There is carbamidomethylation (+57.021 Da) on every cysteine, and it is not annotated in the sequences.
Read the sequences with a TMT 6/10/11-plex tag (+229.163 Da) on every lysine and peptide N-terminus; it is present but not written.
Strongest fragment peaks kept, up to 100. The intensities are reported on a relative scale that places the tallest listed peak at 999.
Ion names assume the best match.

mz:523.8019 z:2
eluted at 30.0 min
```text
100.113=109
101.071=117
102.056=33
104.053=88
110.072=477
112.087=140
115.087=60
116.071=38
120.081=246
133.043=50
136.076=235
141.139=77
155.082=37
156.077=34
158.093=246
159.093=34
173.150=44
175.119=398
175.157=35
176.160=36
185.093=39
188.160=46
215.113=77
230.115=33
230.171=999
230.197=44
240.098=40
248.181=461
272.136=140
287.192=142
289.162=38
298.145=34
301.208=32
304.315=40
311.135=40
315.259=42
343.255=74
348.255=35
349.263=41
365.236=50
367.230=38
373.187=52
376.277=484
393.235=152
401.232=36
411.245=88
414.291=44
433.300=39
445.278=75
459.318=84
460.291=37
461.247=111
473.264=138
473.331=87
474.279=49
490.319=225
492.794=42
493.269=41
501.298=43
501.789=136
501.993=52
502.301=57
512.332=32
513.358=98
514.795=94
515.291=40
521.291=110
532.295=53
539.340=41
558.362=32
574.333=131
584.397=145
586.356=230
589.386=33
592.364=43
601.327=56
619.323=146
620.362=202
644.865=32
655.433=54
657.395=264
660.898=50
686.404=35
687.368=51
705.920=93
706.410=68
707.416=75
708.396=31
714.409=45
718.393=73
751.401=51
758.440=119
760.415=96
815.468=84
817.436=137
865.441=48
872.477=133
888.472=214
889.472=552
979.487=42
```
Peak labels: 112.087 imm(R-NH3), 158.093 y1-NH3+, 159.093 imm(W), 175.119 y1+, 215.113 y2-NH3+, 230.115 int ATG, 230.171 whole tag, 272.136 y3-NH3+, 287.192 b1+, 289.162 y3+, 373.187 y4-NH3+, 445.278 a2+, 461.247 y5+, 514.795 prec-H2O++, 515.291 prec-NH3++, 558.362 a3+, 574.333 y6+, 586.356 b3+, 657.395 b4+, 758.440 b5+, 760.415 y7+, 815.468 b6+, 872.477 b7+
Candidate: GWLATGGR (prob. 99%)
PTMs: only the fixed ones
Molecular formula: C44[13C]4H76N13[15N]O12
Calculated mass: 1045.5872 Da
Error: +2.0 ppm
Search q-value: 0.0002
Protein match: GATOR2 complex protein WDR24 (Wdr24, A0A8I6AND7)
Position in protein: 221-228
Taxon: Rattus norvegicus
Order not shown by the fragments: none
Probably co-isolated: YQVMNNVNK, 3+, precursor 523.29. Ions: 376.277 y1+, 490.319 y2+, 521.291 b2+, 589.386 y3+, 620.362 b3+, 751.401 b4+, 865.441 b5+, 979.487 b6+

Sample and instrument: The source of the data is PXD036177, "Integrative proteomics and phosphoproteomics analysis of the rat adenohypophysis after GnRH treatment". The sample was obtained from Rattus norvegicus. Experimental condition: material: adenohypophysis; multiplexed conditions: negative control and GnRH (gonadorelin) treated. The digesting enzyme was trypsin. The instrument in this experiment was Q Exactive HF; ions were fragmented by HCD.